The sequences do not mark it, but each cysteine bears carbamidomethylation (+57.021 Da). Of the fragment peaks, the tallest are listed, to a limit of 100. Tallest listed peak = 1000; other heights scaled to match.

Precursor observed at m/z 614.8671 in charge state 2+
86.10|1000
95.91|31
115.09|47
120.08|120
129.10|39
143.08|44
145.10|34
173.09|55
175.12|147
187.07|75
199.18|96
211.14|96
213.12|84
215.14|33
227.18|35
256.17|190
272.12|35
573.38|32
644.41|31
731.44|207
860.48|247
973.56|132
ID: AAILESALSVVR
Reliability: 99%
Modifications: none; Elemental formula: C54H97N15O17; Theoretical neutral mass: 1227.7187 Da; Bonds covered: 6 of 11
Explained peaks:
- y1 +R, 175.12
- y6, 644.41
- y7 +S, 731.44
- y8 +E, 860.48
- y9 +L, 973.56
- b2 +AA, 143.08
- b3 +I, 256.17
- a2, 115.09
- IL-CO internal, 199.18
- IL internal, 227.18
- imm(L/I), 86.10

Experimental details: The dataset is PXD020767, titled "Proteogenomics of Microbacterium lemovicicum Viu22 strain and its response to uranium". Source species: Microbacterium sp. LEw-1055. The sample: strain: Viu22. Peptides were generated by digestion with trypsin. MS/MS acquired on Q Exactive HF.